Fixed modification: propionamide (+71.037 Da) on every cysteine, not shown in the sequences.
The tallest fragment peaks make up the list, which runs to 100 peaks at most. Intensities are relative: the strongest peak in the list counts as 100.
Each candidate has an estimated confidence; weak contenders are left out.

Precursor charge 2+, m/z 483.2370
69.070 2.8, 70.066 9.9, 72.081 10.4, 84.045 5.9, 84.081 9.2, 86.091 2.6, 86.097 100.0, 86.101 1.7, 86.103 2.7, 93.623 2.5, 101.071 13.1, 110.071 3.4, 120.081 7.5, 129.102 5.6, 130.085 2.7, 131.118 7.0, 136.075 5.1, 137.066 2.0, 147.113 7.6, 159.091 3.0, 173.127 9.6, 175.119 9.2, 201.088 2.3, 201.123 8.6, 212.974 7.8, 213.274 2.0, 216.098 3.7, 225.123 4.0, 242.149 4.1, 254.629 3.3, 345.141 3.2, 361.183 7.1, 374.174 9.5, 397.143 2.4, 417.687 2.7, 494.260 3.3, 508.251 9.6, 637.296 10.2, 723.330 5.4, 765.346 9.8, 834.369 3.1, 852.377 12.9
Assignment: ISQEFGER
Estimated probability: 0.99
PTMs: none | Monoisotopic mass: 964.4614 Da | Error: -2.0 ppm | Backbone bonds with an ion: 6 of 7 | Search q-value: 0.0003
Explained peaks: 84.045 imm E-H2O, 86.097 imm L/I, 101.071 imm Q, 120.081 imm F, 173.127 a2, 175.119 y1, 201.123 b2, 216.098 internal SQ, 254.629 y4²⁺, 345.141 internal SQE, 361.183 y3, 374.174 y6-H2O²⁺, 417.687 y7-H2O²⁺, 508.251 y4, 637.296 y5, 765.346 y6, 834.369 y7-H2O, 852.377 y7

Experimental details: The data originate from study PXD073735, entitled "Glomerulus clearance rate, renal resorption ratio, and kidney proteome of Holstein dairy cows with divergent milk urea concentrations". The sample is from Bos taurus. The sample was digested using trypsin. MS/MS acquired on Q Exactive HF.